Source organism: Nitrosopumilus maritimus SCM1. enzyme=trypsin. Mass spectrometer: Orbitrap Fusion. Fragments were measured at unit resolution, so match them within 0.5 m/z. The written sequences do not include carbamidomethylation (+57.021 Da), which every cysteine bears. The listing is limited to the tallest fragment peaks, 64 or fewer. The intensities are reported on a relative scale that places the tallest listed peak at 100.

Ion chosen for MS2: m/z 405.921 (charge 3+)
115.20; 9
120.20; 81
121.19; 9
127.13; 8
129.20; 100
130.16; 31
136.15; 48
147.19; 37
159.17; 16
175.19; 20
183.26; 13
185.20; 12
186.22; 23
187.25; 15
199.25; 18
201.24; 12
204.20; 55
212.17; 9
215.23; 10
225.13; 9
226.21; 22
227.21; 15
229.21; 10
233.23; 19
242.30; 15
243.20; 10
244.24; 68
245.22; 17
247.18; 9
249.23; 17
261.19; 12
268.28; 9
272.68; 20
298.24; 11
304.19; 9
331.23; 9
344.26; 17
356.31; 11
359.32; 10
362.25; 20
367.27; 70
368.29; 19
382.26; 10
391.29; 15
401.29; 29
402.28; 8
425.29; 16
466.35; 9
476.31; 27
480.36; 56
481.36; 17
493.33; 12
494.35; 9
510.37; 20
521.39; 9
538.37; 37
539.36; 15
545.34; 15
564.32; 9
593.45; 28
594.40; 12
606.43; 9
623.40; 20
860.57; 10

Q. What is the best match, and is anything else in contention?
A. IKNPGLILYGK (very strong)

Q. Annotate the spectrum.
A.
129.20: y1-H2O
367.27: y3
480.36: y4
204.20: y2
136.15: imm(Y)
147.19: y1
593.45: y5
186.22: y2-H2O
510.37: b5
623.40: b6
368.29: y3 isotope
481.36: y4 isotope
425.29: b8++ or a4
242.30: b2
594.40: y5 isotope
356.31: b3
860.57: y8
382.26: y7++

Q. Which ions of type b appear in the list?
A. b2, b3, b5 and b6.

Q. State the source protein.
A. Histidinol dehydrogenase (Nmar_1558, A9A5X6), residues 334 to 344.